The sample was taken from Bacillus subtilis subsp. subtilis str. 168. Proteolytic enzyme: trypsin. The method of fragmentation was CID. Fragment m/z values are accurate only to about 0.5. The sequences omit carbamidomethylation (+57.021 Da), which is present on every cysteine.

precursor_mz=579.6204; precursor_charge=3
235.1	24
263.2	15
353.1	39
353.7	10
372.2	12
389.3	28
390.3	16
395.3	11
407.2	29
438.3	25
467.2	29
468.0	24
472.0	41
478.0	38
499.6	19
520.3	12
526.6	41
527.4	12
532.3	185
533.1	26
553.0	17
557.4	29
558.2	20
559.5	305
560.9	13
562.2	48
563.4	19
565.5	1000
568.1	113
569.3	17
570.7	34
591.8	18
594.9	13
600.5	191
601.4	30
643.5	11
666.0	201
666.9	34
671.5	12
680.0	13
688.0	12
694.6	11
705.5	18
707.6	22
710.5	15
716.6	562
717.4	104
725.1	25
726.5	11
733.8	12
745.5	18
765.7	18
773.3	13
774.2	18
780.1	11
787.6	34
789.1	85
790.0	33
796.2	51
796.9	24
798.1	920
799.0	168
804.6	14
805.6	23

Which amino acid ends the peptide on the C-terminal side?
That is lysine (K).

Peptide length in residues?
Number of residues: 14.

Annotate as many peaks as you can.
407.2: b3; 467.2: y8 2+; 600.5: y10 2+; 666.0: y11 2+; 716.6: y12 2+; 789.1: y13-H2O 2+; 798.1: y13 2+

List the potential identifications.
(carb)-VYTMHEIDRLGMTK - 0.85; else anything else - 0.15